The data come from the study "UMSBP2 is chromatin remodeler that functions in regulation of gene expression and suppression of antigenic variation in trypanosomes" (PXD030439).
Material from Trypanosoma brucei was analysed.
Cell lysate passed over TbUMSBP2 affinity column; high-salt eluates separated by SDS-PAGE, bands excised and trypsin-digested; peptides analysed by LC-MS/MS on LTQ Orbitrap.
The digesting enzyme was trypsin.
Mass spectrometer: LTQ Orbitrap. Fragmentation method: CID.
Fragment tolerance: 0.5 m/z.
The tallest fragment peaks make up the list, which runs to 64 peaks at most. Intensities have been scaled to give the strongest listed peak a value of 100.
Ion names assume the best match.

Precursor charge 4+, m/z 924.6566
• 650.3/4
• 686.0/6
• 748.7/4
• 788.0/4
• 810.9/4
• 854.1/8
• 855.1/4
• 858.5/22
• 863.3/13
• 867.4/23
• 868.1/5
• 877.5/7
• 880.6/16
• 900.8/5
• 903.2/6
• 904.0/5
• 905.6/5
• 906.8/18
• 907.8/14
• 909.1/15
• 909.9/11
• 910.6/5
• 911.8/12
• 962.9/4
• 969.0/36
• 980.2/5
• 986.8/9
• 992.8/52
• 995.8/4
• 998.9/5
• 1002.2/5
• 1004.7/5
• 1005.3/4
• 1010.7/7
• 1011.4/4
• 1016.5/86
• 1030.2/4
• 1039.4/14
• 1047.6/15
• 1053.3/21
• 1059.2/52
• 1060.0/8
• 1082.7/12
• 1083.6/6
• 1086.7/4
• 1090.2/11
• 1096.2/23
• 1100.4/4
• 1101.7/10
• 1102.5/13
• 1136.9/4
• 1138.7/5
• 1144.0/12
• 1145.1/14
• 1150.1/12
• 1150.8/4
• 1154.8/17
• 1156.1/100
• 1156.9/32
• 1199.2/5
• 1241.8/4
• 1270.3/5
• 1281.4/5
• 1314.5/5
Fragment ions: none
Possible peptides: no confident match